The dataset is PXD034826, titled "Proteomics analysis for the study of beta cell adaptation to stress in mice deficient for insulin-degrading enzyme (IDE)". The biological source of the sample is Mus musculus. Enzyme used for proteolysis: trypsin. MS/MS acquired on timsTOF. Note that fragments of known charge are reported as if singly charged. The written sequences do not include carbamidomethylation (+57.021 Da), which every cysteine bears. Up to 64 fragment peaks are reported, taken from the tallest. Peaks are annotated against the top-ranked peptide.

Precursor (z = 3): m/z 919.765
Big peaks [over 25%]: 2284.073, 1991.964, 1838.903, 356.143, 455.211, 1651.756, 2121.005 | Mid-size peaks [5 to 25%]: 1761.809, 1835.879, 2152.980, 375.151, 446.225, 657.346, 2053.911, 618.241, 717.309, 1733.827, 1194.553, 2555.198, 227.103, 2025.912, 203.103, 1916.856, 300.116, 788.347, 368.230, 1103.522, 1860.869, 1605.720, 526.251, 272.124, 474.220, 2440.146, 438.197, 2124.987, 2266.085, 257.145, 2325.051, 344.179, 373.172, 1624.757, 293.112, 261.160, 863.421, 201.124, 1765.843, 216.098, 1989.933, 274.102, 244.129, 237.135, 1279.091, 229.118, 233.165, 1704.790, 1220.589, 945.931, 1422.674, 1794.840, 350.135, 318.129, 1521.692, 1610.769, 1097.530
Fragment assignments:
y21	2284.073
y19	1991.964
y15	1651.756
y20	2121.005
y17	1835.879
b4	375.151
a5	446.225
b17-H2O	1733.827
y24	2555.198
b2	203.103
b3-H2O	300.116
y3	368.230
y10	1103.522
internal DGV	272.124
b5	474.220
y23	2440.146
y21-H2O	2266.085
internal TDGV	373.172
internal TDG	274.102
b13	1220.589
y12	1422.674
internal YEG	350.135
b3	318.129
Plausible peptides:
1. TTDGVYEGVAIGGDRYPGSTFMDHVL [90%]
PTMs: none
Cleavages seen: 12 of 25
From protein: ATP-citrate synthase (Acly, Q91V92)
Position in protein: 667-692
Organism: Mus musculus